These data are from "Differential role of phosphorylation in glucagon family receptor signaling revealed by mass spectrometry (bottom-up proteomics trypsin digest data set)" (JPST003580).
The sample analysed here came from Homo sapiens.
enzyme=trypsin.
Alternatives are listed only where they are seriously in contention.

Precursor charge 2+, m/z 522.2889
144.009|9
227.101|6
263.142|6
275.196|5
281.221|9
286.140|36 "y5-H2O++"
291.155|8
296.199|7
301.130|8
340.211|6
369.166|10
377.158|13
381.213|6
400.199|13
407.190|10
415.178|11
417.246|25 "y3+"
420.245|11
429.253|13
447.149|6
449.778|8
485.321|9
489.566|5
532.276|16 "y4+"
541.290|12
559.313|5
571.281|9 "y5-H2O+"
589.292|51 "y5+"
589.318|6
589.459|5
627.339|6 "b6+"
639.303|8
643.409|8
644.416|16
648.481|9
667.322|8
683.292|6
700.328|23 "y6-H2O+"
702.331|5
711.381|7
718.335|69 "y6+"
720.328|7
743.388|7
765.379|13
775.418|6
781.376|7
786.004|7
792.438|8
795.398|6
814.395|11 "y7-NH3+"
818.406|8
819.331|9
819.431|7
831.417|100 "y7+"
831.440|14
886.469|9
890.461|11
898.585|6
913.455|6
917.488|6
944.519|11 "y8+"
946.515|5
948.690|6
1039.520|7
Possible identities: {"VIIEGDLER": "near certain"}
PTMs: none; Molecular formula: C45H78N12O16; Calculated monoisotopic mass: 1042.5659 Da; Precursor mass error: -2.5 ppm; Intensity explained: 45%; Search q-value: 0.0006; Protein: Tropomyosin alpha-3 chain (TPM3, P06753); Protein positions: 171-179; Protein's organism: Homo sapiens; Neutral mass: 1042.563 Da; Peptide ends: one end was not made by the enzyme; Order not fixed by the main ion series: L7-R9